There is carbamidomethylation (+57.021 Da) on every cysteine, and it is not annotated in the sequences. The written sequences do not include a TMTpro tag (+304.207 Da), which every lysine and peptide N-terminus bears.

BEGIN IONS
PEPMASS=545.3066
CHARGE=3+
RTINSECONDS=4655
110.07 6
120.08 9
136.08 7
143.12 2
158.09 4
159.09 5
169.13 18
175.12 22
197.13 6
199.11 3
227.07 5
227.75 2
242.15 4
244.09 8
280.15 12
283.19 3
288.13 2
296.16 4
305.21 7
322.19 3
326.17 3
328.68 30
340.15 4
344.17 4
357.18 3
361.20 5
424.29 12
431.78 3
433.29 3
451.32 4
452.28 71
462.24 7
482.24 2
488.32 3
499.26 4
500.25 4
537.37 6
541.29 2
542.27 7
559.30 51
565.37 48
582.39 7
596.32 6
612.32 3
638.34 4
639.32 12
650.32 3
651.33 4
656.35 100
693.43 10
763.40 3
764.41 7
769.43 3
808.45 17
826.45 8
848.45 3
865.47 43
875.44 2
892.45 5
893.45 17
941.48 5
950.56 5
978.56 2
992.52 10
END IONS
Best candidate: FLQDGLPPTWR
Assignment confidence: 99%
Alternative assignments: none
PTMs: only the fixed ones
Elemental formula: C71[13C]7H117N17[15N]2O19
Backbone bonds with an ion: 10 of 10
Residues whose order the peaks leave open: none
Ion assignments: 120.08 -> imm F | 158.09 -> y1-NH3 | 159.09 -> imm W | 175.12 -> y1 | 199.11 -> int. PT | 242.15 -> int. LQ | 244.09 -> int. QD | 280.15 -> y4²⁺ | 288.13 -> int. TW | 296.16 -> int. PPT | 305.21 -> cleaved tag | 328.68 -> y5²⁺ | 344.17 -> y2-NH3 | 357.18 -> int. LQD | 361.20 -> y2 | 424.29 -> a1 | 452.28 -> b1 | 462.24 -> y3 | 482.24 -> int. PPTW | 537.37 -> a2 | 541.29 -> y4-H2O | 542.27 -> y4-NH3 | 559.30 -> y4 | 565.37 -> b2 | 638.34 -> y5-H2O | 639.32 -> y5-NH3 | 656.35 -> y5 | 693.43 -> b3 | 769.43 -> y6 | 808.45 -> b4 | 826.45 -> y7 | 848.45 -> b5-NH3 | 865.47 -> b5 | 941.48 -> y8 | 950.56 -> a6 | 978.56 -> b6

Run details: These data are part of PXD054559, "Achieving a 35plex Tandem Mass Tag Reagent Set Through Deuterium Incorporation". The sample derives from Homo sapiens. The sample: material: cells. Cleaved with trypsin. The fragments were produced by HCD.